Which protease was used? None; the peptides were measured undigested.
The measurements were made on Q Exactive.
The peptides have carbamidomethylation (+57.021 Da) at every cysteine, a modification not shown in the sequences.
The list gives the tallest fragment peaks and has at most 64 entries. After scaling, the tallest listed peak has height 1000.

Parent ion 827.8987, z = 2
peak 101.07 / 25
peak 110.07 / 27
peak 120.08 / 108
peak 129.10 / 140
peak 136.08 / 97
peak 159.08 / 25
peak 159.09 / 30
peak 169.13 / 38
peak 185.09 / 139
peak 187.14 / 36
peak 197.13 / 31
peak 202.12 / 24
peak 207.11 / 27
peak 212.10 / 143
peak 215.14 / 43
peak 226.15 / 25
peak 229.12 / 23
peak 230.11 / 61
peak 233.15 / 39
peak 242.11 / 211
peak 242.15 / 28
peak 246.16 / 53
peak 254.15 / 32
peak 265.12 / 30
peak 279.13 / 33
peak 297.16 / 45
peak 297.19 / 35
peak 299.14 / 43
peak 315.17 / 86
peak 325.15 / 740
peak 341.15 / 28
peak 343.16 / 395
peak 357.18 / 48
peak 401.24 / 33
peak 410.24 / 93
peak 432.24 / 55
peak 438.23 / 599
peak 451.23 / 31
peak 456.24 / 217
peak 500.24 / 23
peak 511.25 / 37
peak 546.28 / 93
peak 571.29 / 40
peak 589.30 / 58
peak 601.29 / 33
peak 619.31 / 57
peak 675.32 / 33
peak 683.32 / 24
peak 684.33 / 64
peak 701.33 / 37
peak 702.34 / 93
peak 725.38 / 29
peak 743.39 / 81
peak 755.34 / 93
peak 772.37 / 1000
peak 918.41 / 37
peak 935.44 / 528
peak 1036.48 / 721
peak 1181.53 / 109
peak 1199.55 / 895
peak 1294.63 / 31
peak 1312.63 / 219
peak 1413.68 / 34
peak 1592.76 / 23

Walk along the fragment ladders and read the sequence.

The neutral mass is 1653.783 Da for the 2+ precursor at m/z 827.8987.

y-ion ladder, read starting at the C-terminus, from H2O plus a proton (19.018):
y2 246.16: +227.14 = tentatively A + R, or L/I + N, or Q + V, order unknown
y3 432.24: +186.08 = W
y4 546.28: +114.04 = N
y5 675.32: +129.04 = E
y6 772.37: +97.05 = P
y7 935.44: +163.07 = Y
y8 1036.48: +101.04 = T
y9 1199.55: +163.07 = Y
y10 1312.63: +113.08 = L/I
y11 1413.68: +101.05 = T
Final y -> MH+: 241.11 = a gap that this step does not resolve

b fragments, read from the N-terminus, starting with one proton (1.007):
b2 185.09: +184.08 = tentatively P + S, order unknown
b3 242.11: +57.02 = G
b4 343.16: +101.05 = T
b5 456.24: +113.08 = L/I
b6 619.31: +163.07 = Y

Partial sequence: (184.08 Da)GTLYTYPENW(227.14 Da). Read L as L or I.

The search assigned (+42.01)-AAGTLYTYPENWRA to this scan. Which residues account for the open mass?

The gap of 184.08 is (+42.01)-AA, calculated 184.085.
The gap of 227.14 is RA, calculated 227.138.
Total: 1653.779 Da calculated, 1653.783 Da from the precursor.

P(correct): 0.99
Identified fragments: immonium Y = 136.08, int GT = 159.08, immonium W = 159.09, b(2) = 185.09, int TL-28 = 187.14, int TL-18 = 197.13, int AGT-18 = 212.10, int TL = 215.14, int AGT = 230.11, b(3) = 242.11, y(2) = 246.16, int YT = 265.12, a(4) = 315.17, b(4)-18 = 325.15, int PEN = 341.15, b(4) = 343.16, y(3) = 432.24, b(5)-18 = 438.23, b(5) = 456.24, y(4) = 546.28, b(6) = 619.31, y(5) = 675.32, int PENWR = 683.32, b(7)-18 = 702.34, y(6)-17 = 755.34, y(6) = 772.37, y(7)-17 = 918.41, y(7) = 935.44, y(8) = 1036.48, y(9)-18 = 1181.53, y(9) = 1199.55, y(10)-18 = 1294.63, y(10) = 1312.63, y(11) = 1413.68